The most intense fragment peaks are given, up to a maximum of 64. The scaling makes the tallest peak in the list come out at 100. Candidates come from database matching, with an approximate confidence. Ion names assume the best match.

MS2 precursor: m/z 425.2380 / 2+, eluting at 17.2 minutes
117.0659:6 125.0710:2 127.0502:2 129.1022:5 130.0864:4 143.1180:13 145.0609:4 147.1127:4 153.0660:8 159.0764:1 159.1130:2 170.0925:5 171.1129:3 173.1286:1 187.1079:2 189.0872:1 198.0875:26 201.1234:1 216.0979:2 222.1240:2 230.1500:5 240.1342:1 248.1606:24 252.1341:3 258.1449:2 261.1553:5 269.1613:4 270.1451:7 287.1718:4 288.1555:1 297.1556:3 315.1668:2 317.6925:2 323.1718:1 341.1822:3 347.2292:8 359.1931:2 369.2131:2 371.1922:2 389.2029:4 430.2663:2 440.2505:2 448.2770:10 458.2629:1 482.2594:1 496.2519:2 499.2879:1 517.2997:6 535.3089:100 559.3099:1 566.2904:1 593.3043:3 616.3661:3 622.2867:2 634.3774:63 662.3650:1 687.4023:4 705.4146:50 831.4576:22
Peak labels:
- y1, 147.1127
- y2, 248.1606
- y3, 347.2292
- y4, 448.2770
- y5, 535.3089
- y6, 634.3774
- y6²⁺, 317.6925
- y7, 705.4146
- b2, 145.0609
- b3, 216.0979
- b4, 315.1668
- y1-H2O, 129.1022
- y1-NH3, 130.0864
- y2-H2O, 230.1500
- y4-H2O, 430.2663
- y5-H2O, 517.2997
- y6-H2O, 616.3661
- y7-H2O, 687.4023
- b2-H2O, 127.0502
- b3-H2O, 198.0875
- b4-H2O, 297.1556
- a2, 117.0659
- a4, 287.1718
- int(AV-CO), 143.1180
- int(SA), 159.0764
- int(VS-CO), 159.1130
- int(AV), 171.1129
- int(TV-CO), 173.1286
- int(VS), 187.1079
- int(ST), 189.0872
- int(TV), 201.1234
- int(SAV-H2O), 240.1342
- int(SAV), 258.1449
- int(VST-H2O), 270.1451
- int(VST), 288.1555
- int(AVST), 359.1931
- int(STVT), 389.2029
Call: GSAVSTVTK (confidence 0.99)
Mods: none
Mass error: +1.3 ppm
Share of listed intensity explained: 83%
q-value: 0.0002
From protein: Smoothelin (SMTN, P53814)
Residues: 660-668
Residues whose order the peaks leave open: G1-S2

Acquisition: Sample source (organism): Homo sapiens. The sample: material: primary tumor tissue (colon); clinical group: gastrointestinal stromal tumor; extract: HLA class I peptides (W6/32 immunoprecipitation). The spectra come from peptides that were not subjected to protease digestion. Instrument for these spectra: Orbitrap Ascend.